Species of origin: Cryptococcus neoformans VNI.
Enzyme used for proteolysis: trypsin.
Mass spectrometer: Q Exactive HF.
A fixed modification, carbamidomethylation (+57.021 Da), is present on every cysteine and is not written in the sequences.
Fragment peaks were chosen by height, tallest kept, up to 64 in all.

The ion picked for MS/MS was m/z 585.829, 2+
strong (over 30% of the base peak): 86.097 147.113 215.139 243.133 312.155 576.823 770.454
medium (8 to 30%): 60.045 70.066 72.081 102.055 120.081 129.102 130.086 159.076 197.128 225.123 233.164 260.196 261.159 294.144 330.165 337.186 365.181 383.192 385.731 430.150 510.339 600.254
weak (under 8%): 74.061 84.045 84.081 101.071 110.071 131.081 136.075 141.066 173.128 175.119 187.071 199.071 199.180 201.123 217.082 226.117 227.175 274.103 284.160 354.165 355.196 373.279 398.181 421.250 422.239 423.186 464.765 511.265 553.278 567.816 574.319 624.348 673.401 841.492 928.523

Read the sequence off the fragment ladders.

The 2+ precursor ion, m/z 585.829, has neutral mass 1169.643 Da.

The y ladder begins at 19.018 (water plus a proton) and is read from the C-terminus:
y1 147.113: +128.095 = K
y2 260.196: +113.083 = L/I
y3 373.279: +113.083 = L/I
y4 510.339: +137.060 = H
y5 673.401: +163.062 = Y
y6 770.454: +97.053 = P
y7 841.492: +71.038 = A
y8 928.523: +87.031 = S
Gap between the last y ion and the whole peptide (MH+): 242.13 = possibly E + L/I, or K + N (order not shown)

b-ion series, N-terminus onward, starting at 1.007 (a proton):
b2 243.133: +242.126 = possibly E + L/I, or K + N (order not shown)
b3 330.165: +87.032 = S

Together the steps give <242.126>SAPYHLLK, with each open stretch written as its mass. I and L are not distinguished.

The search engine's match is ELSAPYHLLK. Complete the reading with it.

EL weighs 242.127, for the gap of 242.126.
Total: 1169.644 Da calculated, 1169.643 Da from the precursor.

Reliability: 99%
Matched peaks:
* 215.139 = a2
* 86.097 = immonium L/I
* 576.823 = precursor-H2O²⁺
* 312.155 = b3-H2O
* 770.454 = y6
* 243.133 = b2
* 147.113 = y1
* 225.123 = b2-H2O
* 385.731 = y6²⁺
* 129.102 = y1-H2O
* 102.055 = a1
* 383.192 = b4-H2O
* 70.066 = immonium P
* 159.076 = internal-SA
* 260.196 = y2
* 60.045 = immonium S
* 330.165 = b3
* 130.086 = y1-NH3
* 510.339 = y4
* 84.081 = immonium K-NH3
* 131.081 = internal-SA-CO
* 928.523 = y8
* 464.765 = y8²⁺
* 84.045 = immonium E-H2O
* 110.071 = immonium H
* 421.250 = y7²⁺
* 199.180 = internal-LL-CO
* 624.348 = internal-PYHLL
* 373.279 = y3
* 841.492 = y7
* 511.265 = internal-PYHL
* 141.066 = internal-SA-H2O
* 136.075 = immonium Y
* 673.401 = y5
* 173.128 = internal-LS-CO
* 201.123 = internal-LS
* 227.175 = internal-LL
* 398.181 = internal-PYH